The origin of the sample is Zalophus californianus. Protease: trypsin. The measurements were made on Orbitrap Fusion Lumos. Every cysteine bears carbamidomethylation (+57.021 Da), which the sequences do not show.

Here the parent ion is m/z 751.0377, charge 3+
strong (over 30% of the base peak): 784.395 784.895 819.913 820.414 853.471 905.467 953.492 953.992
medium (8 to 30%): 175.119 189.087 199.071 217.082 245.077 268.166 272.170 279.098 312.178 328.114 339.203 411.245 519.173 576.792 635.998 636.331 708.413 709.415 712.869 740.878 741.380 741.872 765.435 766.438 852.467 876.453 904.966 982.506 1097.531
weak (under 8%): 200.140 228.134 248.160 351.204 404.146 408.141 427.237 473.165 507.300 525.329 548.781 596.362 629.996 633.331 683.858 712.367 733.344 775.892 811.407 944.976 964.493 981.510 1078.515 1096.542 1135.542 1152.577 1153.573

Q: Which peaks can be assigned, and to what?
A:
m/z 175.119: y1
m/z 272.170: y2
m/z 525.329: y4
m/z 596.362: y5
m/z 1152.577: y11
m/z 576.792: y11^2+
m/z 633.331: y12^2+
m/z 683.858: y13^2+
m/z 712.367: y14^2+
m/z 740.878: y15^2+
m/z 784.395: y16^2+
m/z 819.913: y17^2+
m/z 876.453: y18^2+
m/z 904.966: y19^2+
m/z 953.492: y20^2+
m/z 635.998: y20^3+
m/z 217.082: b2
m/z 411.245: y3-NH3
m/z 1135.542: y11-NH3
m/z 811.407: y17-NH3^2+
m/z 944.976: y20-NH3^2+
m/z 199.071: b2-H2O
m/z 328.114: b3-H2O
m/z 189.087: a2
m/z 268.166: internal-PGL
m/z 339.203: internal-PGLA
m/z 636.331: y20^3+ iso1
m/z 712.869: y14^2+ iso1
m/z 741.380: y15^2+ iso1
m/z 784.895: y16^2+ iso1
m/z 820.414: y17^2+ iso1
m/z 905.467: y19^2+ iso1
m/z 953.992: y20^2+ iso1
m/z 1153.573: y11 iso1

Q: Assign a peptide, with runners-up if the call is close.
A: DTEPGLASGGTLGPSGEEAPRPR
Confidence: 99%